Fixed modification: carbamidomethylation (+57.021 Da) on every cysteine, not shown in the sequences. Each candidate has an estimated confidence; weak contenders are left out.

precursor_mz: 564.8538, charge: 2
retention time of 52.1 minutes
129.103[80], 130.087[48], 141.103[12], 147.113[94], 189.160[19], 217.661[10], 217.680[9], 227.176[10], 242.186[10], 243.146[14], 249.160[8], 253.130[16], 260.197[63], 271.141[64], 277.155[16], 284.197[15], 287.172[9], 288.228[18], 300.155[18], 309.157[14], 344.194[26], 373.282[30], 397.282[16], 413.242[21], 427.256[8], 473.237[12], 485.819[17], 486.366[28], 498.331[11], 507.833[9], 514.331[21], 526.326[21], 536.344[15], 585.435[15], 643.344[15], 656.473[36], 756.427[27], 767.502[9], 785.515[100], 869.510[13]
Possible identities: {"TK[+114.0429]EAVLLLK": "99%"}
PTMs: a diglycine remnant of ubiquitin on K2; Chemical formula: C51H93N13O15; Mass error: +1.5 ppm; Matched intensity: 71%; Backbone bonds with an ion: 8 of 8; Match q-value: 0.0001; Protein: Large ribosomal subunit protein uL4 (RPL4, P36578); Protein positions: 164-172; Species: Homo sapiens; Observed mass: 1127.693 Da; Order taken from the database: none
Ions assigned: 129.103 -> y1-H2O, 130.087 -> y1-NH3, 147.113 -> y1, 227.176 -> internal LL, 242.186 -> y2-H2O, 260.197 -> y2, 284.197 -> internal AVL, 300.155 -> internal EAV, 344.194 -> b2, 373.282 -> y3, 397.282 -> internal AVLL, 413.242 -> internal EAVL, 473.237 -> b3, 486.366 -> y4, 514.331 -> y8²⁺, 585.435 -> y5, 643.344 -> b5, 656.473 -> y6, 756.427 -> b6, 767.502 -> y7-H2O, 785.515 -> y7, 869.510 -> b7

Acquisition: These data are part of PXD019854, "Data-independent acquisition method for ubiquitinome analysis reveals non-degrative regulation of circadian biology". The sample material stems from Homo sapiens. Experimental condition: strain: U2OS; material: cells; treatment: MG132 (proteasome inhibitor); dose: 10 µM; time: 4 h; medium: DMEM with 10% fetal bovine serum; extract: diGly (K-ε-GG) antibody enrichment; fraction: pool P1. Proteolysis: trypsin. Fragment spectra were generated by HCD and measured on Q Exactive.